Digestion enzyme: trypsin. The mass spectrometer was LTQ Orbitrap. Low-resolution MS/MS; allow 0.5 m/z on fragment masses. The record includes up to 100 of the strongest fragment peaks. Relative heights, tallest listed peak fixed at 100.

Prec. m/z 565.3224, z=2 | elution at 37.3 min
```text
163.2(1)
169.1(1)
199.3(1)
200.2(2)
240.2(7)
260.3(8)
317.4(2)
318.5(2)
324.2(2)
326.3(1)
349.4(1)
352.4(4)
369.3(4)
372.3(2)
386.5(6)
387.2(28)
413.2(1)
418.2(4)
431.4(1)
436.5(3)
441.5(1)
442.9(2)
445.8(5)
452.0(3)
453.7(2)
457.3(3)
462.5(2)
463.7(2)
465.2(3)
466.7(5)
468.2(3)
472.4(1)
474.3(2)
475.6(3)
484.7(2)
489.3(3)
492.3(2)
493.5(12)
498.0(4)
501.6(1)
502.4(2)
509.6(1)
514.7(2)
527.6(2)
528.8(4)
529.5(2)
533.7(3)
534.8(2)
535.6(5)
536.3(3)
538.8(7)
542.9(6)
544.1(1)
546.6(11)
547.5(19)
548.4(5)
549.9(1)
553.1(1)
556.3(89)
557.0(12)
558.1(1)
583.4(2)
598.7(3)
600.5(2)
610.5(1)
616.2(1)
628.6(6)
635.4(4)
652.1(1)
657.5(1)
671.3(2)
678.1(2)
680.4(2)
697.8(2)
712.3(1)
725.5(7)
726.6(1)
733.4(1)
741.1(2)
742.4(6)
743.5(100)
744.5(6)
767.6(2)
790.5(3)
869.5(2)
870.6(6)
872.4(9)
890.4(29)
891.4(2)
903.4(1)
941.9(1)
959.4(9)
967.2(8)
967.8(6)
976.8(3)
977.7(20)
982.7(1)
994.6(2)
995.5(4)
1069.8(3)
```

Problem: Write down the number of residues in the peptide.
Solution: The peptide is 10 residues long.

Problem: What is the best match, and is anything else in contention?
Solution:
1) R[+6.0201]PSAPIDFSK[+6.0201] (prob. 99%)

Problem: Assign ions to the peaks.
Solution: {"y2": 240.2, "b2": 260.3, "y3-H2O": 369.3, "y3": 387.2, "b4": 418.2, "y4": 502.4, "prec-H2O(2+)": 556.3, "b6": 628.6, "b7-H2O": 725.5, "b7-H2O+i": 726.6, "b7": 743.5, "b7+i": 744.5, "y8": 870.6, "b8-H2O": 872.4, "b8": 890.4, "b8+i": 891.4, "b9-H2O": 959.4, "b9": 977.7}

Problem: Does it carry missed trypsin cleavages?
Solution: No site was missed.

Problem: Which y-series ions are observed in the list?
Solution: y2, y3, y4 and y8.